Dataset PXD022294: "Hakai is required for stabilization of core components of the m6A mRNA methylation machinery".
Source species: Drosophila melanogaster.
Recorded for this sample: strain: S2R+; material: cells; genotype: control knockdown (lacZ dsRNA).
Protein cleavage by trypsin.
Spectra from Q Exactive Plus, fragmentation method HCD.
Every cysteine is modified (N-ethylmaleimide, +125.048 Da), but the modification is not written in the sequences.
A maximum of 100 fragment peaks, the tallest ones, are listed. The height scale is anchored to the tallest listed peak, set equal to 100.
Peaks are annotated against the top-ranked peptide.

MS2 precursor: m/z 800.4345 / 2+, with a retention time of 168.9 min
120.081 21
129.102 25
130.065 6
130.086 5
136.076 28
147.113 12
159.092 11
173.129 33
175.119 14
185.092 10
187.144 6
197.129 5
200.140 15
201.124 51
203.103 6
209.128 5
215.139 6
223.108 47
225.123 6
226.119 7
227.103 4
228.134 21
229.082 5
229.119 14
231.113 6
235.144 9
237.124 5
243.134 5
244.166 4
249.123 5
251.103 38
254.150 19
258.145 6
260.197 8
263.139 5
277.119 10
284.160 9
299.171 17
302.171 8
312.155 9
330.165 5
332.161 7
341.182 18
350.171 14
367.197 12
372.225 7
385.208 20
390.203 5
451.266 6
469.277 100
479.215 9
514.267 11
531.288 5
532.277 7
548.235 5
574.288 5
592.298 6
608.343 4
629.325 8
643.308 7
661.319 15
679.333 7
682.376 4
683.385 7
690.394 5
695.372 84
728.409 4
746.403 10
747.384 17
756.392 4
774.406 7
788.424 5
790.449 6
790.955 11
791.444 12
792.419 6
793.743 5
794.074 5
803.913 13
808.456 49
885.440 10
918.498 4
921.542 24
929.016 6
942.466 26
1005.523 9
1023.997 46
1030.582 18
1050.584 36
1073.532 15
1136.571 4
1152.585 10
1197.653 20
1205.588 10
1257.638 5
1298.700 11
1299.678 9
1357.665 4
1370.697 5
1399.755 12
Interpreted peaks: 147.113 y1 +K; 372.225 y3 +PQ; 469.277 y4 +P; 695.372 y6 +PE; 808.456 y7 +L; 921.542 y8 +I; 1050.584 y9 +E; 1197.653 y10 +F; 1298.700 y11 +T; 1399.755 y12 +T; 201.124 b2 +SI; 302.171 b3 +T; 679.333 b6 +TFE; 792.419 b7 +I; 129.102 y1-H2O; 130.086 y1-NH3; 258.145 y2-NH3; 451.266 y4-H2O; 790.449 y7-H2O; 284.160 b3-H2O; 385.208 b4-H2O; 532.277 b5-H2O; 661.319 b6-H2O; 774.406 b7-H2O; 173.129 a2; 185.092 internal TT-H2O; 187.144 internal IT-CO; 197.129 internal IT-H2O; 203.103 internal TT; 215.139 internal IT; 225.123 internal EI-H2O; 226.119 internal PQ; 227.103 internal PE; 231.113 internal TF-H2O; 243.134 internal EI; 249.123 internal TF; 277.119 internal FE; 332.161 internal TTF-H2O; 350.171 internal TTF; 390.203 internal FEI; 479.215 internal TTFE; 120.081 Imm-F
Possible sequences:
1. SITTFEILPEPPQK - confident, 99%
Explained intensity: 52%
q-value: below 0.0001
Measured neutral mass: 1598.854 Da
Order not shown by the fragments: S1-I2, P9-E10, P12-Q13